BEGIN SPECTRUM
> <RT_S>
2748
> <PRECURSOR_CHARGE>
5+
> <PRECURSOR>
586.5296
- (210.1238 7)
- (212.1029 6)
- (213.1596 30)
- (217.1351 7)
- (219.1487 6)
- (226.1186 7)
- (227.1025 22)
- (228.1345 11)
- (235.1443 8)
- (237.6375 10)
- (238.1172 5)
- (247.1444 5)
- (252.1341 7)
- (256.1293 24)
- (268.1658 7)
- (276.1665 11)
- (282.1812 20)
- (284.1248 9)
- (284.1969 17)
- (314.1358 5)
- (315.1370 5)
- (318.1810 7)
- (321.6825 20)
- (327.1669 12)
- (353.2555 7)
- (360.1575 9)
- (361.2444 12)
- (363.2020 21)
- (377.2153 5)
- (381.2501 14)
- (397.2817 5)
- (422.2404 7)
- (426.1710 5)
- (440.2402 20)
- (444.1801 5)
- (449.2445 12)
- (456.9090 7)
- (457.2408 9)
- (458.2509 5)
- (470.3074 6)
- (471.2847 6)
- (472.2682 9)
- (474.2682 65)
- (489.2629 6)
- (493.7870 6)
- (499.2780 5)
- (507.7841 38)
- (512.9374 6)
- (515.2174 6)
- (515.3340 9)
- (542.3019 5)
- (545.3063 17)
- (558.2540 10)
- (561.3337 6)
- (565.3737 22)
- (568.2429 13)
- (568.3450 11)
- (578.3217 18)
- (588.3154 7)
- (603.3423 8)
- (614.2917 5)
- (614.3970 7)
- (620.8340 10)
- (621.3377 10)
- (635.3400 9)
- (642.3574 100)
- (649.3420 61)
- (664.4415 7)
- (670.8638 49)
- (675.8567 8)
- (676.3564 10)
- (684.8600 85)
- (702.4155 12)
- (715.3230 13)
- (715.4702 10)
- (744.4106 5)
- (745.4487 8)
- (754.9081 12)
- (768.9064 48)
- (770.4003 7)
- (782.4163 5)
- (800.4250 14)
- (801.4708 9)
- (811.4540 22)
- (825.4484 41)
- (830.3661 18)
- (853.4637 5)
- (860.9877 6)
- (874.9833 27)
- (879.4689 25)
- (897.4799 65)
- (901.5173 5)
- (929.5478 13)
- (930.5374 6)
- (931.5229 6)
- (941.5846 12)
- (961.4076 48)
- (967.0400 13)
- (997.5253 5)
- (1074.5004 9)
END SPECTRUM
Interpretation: HRRPEPVAAPEGAPALVLAVPGTPAPTTR (firm)
Mods: none | Chemical formula: C130H214N40O37 | Matched intensity: 65% | Bond coverage: 18 of 28
Interpreted peaks: y2 276.1665 | y3 377.2153 | y4 474.2682 | y4^2 237.6375 | y5 545.3063 | y6 642.3574 | y6^2 321.6825 | y8 800.4250 | y9 897.4799 | y9^2 449.2445 | b8^2 472.2682 | b9^2 507.7841 | b11^2 620.8340 | b12^2 649.3420 | b13^2 684.8600 | b13^3 456.9090 | b14^3 489.2629 | b15^2 768.9064 | b15^3 512.9374 | b16^2 825.4484 | b17^2 874.9833 | b18^2 931.5229 | b19^2 967.0400 | y4-NH3 457.2408 | y7-H2O^2 363.2020 | y8-H2O 782.4163 | y9-H2O 879.4689 | y9-H2O^2 440.2402 | b9-NH3 997.5253 | b13-H2O^2 675.8567 | int LV 213.1596 | int GAP 226.1186 | int PE 227.1025 | int PGT-H2O 238.1172 | int PGT 256.1293 | int PVA 268.1658 | int PAL 282.1812 | int PEG 284.1248 | int ALV 284.1969 | int GTPA 327.1669 | int PALV 381.2501 | int ALVL 397.2817 | int PALVLA 565.3737 | b11^2 iso1 621.3377 | b13-H2O^2 iso1 676.3564

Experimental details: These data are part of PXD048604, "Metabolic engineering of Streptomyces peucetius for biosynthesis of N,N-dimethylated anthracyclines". Sample source (organism): Streptomyces peucetius subsp. caesius. Protease for the digest: trypsin. MS2 spectra: HCD, acquired on Q Exactive HF.